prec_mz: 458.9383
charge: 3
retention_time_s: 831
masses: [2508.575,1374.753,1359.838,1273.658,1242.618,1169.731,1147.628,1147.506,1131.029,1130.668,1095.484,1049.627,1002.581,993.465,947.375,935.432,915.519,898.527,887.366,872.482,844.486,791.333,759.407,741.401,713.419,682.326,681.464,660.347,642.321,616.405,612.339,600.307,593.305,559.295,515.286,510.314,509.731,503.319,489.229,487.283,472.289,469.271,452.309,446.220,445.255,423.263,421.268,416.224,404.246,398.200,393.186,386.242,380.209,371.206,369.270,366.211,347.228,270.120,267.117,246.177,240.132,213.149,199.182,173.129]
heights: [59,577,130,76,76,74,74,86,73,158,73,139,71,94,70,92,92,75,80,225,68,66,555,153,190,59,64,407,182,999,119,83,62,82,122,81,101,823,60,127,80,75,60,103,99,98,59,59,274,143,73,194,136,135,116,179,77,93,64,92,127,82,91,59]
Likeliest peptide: IMKADTVIVGTVK
Conf.: confident, 99%
Runners-up: n/a
Mods: none; Share of listed intensity explained: 49%; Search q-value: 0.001; Residues the ladder does not order: I1-M2, A4-D5, V12-K13
Assigned peaks: y_2 = 246.177 | y_3 = 347.228 | y_4 = 404.246 | y_5 = 503.319 | y_6 = 616.405 | y_10 = 1002.581 | y_11 = 1130.668 | b_5 = 559.295 | b_6 = 660.347 | b_7 = 759.407 | b_7++ = 380.209 | b_8 = 872.482 | y_4-H2O = 386.242 | b_6-H2O = 642.321 | b_7-H2O = 741.401 | b_7-H2O++ = 371.206

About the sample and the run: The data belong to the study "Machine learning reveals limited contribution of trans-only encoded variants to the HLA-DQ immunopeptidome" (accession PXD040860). This sample is of Homo sapiens origin. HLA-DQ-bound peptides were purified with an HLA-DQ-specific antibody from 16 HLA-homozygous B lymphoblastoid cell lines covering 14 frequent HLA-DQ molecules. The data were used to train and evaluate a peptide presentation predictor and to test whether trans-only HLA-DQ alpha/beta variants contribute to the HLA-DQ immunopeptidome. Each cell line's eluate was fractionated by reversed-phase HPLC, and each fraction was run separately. Recorded for this sample: run type: fraction series; strain: IHW09052; material: HLA-homozygous B lymphoblastoid cells; medium: RPMI with 15% fetal bovine serum and sodium pyruvate; extract: HLA-DQ-bound peptides (SPVL3 antibody affinity eluate); fraction: RP-HPLC fraction 19. Prep note: protease digestion skipped. These spectra were measured on TripleTOF 5600.